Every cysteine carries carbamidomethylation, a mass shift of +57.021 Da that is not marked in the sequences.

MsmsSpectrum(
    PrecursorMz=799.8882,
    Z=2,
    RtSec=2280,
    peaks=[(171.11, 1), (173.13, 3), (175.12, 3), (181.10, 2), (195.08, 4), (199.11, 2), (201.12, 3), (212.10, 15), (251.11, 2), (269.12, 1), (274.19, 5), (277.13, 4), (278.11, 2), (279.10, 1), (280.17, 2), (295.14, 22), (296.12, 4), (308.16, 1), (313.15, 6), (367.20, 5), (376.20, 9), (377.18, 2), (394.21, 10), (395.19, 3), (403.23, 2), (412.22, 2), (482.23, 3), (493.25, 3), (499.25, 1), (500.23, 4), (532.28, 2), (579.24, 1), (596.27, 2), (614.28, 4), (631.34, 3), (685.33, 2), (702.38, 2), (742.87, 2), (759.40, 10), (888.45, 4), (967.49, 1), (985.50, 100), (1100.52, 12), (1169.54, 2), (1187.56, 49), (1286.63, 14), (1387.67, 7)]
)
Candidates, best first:
#1 NPTVSDPEGAVEEVR (prob. 99%)
Modified residues: none
Mass error: +2.2 ppm
Share of listed intensity explained: 91%
Cleavages seen: 14 of 14
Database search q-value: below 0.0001
Organism: Sordaria macrospora
Order not shown by the fragments: none
Ion assignments:
- 171.11: internal-AV
- 173.13: internal-TV-CO
- 175.12: y1
- 181.10: internal-PT-H2O
- 195.08: b2-NH3
- 199.11: internal-PT
- 201.12: internal-TV
- 212.10: b2
- 274.19: y2
- 295.14: b3-H2O
- 296.12: b3-NH3
- 313.15: b3
- 394.21: b4-H2O
- 395.19: b4-NH3
- 403.23: y3
- 412.22: b4
- 482.23: b5-NH3
- 493.25: y9^2+
- 499.25: b5
- 500.23: internal-PTVSD
- 532.28: y4
- 596.27: b6-H2O
- 614.28: b6
- 631.34: y5
- 685.33: y13-H2O^2+
- 702.38: y6
- 742.87: y14^2+
- 759.40: y7
- 888.45: y8
- 967.49: y9-H2O
- 985.50: y9
- 1100.52: y10
- 1169.54: y11-H2O
- 1187.56: y11
- 1286.63: y12
- 1387.67: y13

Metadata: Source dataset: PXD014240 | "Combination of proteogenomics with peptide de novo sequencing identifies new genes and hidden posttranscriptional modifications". The material is from Sordaria macrospora. The sample: strain: R19027 (wild type); genotype: wild type; genome: PRJNA391581; material: mycelium; time: 7 days; medium: BMM liquid medium; method: trypsin digestion, pH 8. The digest was prepared with trypsin.